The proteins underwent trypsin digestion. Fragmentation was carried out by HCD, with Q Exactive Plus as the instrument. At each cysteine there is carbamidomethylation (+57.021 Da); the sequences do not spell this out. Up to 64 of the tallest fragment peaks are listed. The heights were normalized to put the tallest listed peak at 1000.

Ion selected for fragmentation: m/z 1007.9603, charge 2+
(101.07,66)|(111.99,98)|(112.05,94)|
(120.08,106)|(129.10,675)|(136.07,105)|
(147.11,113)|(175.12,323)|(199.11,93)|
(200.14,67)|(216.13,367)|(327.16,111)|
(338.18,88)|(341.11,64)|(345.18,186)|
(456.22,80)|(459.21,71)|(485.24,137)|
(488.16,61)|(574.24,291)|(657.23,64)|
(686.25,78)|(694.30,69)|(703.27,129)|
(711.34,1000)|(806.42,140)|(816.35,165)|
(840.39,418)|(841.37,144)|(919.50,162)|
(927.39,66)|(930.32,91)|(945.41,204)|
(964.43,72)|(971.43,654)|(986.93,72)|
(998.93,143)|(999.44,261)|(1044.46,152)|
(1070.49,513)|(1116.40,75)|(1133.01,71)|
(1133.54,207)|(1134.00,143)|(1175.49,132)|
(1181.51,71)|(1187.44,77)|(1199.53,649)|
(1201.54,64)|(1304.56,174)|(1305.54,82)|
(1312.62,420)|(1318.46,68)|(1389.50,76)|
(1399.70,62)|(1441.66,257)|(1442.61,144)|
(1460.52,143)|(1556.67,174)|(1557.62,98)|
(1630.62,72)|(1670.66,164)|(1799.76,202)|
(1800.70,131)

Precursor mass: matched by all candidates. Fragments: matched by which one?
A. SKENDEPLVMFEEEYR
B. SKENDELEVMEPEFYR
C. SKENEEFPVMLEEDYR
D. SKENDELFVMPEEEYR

Candidate B, SKENDELEVMEPEFYR. Matching the b and y ions to the spectrum gives 10 for A, 18 for B, 7 for C and 11 for D.

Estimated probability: 0.99
Fragment annotation:
m/z 120.08: immonium F
m/z 136.07: immonium Y
m/z 175.12: y1
m/z 199.11: b2-NH3
m/z 216.13: b2
m/z 327.16: b3-H2O
m/z 338.18: y2
m/z 345.18: b3
m/z 485.24: y3
m/z 488.16: internal-ENDE
m/z 574.24: b5
m/z 686.25: b6-NH3
m/z 711.34: y5
m/z 840.39: y6
m/z 927.39: b8-H2O
m/z 945.41: b8
m/z 964.43: y15++
m/z 971.43: y7
m/z 999.44: p-NH3++
m/z 1070.49: y8
m/z 1199.53: y9
m/z 1304.56: b11
m/z 1312.62: y10
m/z 1441.66: y11
m/z 1556.67: y12
m/z 1799.76: y14